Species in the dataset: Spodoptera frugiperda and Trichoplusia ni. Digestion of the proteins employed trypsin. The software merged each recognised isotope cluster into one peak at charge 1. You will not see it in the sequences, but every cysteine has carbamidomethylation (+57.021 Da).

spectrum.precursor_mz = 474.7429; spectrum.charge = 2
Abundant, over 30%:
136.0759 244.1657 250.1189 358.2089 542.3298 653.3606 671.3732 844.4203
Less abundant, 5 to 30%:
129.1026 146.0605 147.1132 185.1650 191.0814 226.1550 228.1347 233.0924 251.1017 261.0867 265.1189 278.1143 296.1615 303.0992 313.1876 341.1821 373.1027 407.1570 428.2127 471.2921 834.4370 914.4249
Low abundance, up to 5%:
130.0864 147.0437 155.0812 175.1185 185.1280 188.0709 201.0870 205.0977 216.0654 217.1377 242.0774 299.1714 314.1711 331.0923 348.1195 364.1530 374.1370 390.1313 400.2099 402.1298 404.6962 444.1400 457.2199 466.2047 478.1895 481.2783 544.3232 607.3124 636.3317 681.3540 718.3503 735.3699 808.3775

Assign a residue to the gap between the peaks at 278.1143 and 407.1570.
Difference 129.0427, in line with glutamate (E) (residue mass 129.0426).

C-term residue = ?
Lysine (K).

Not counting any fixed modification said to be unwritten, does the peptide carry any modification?
No, there is none to report.

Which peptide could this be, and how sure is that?
NYEALNPK [0.99]

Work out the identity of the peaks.
147.1132  y_1
244.1657  y_2
358.2089  y_3
471.2921  y_4
542.3298  y_5
671.3732  y_6
834.4370  y_7
278.1143  b_2
407.1570  b_3
478.1895  b_4
129.1026  y_1-H2O
130.0864  y_1-NH3
226.1550  y_2-H2O
341.1821  y_3-NH3
653.3606  y_6-H2O
261.0867  b_2-NH3
390.1313  b_3-NH3
250.1189  a_2
185.1280  int AL
201.0870  int EA
228.1347  int LN
296.1615  int EAL-H2O
299.1714  int ALN
314.1711  int EAL
364.1530  int YEA
428.2127  int EALN
136.0759  immonium Y

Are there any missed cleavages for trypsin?
Count: 0.

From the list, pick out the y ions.
y1, y2, y3, y4, y5, y6 and y7.